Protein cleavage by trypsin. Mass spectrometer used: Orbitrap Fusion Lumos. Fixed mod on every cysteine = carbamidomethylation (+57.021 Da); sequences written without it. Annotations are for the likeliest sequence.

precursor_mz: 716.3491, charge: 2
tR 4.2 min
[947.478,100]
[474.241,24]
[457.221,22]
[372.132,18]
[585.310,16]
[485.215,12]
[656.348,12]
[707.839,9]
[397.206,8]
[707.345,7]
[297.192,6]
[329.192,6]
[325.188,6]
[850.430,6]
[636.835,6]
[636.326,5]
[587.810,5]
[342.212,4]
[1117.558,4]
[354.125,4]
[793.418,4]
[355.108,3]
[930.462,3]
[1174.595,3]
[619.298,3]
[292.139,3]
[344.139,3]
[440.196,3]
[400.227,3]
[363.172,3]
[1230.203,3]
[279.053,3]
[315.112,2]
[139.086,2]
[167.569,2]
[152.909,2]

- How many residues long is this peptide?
  It contains 16 residues.

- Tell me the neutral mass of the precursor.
  In daltons, 1430.684, from (m/z − 1.00728) × 2.

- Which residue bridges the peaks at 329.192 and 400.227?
  Subtraction gives 71.035, which matches the residue mass of alanine (A) (71.037).

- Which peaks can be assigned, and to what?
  {"329.19": "y3 +PGR", "400.23": "y4 +A", "585.31": "y7 +GGA", "656.35": "y8 +A", "793.42": "y9 +H", "397.21": "y9^2", "850.43": "y10 +G", "947.48": "y11 +P", "474.24": "y11^2", "1174.60": "y14 +GGL", "587.81": "y14^2", "636.33": "y15^2 +P", "315.11": "b3 +CPG", "372.13": "b4 +G", "485.22": "b5 +L", "930.46": "y11-NH3", "354.13": "b4-H2O", "344.14": "a4", "457.22": "a5", "707.35": "precursor-H2O^2", "707.84": "precursor-NH3^2", "292.14": "int(PGH)", "325.19": "int(PGGL)"}

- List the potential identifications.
  CPGGLPGHAGGAAPGR
Confidence in the match: 99%

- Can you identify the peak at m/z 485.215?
  m/z 485.215 corresponds to b5, i.e. the first 5 residues (CPGGL), charge 1+.

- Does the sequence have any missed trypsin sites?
  None present.

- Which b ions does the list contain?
  b3, b4 and b5.

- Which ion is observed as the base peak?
  m/z 947.478 is identified as y11, representing the last 11 residues (PGHAGGAAPGR), charge 1+.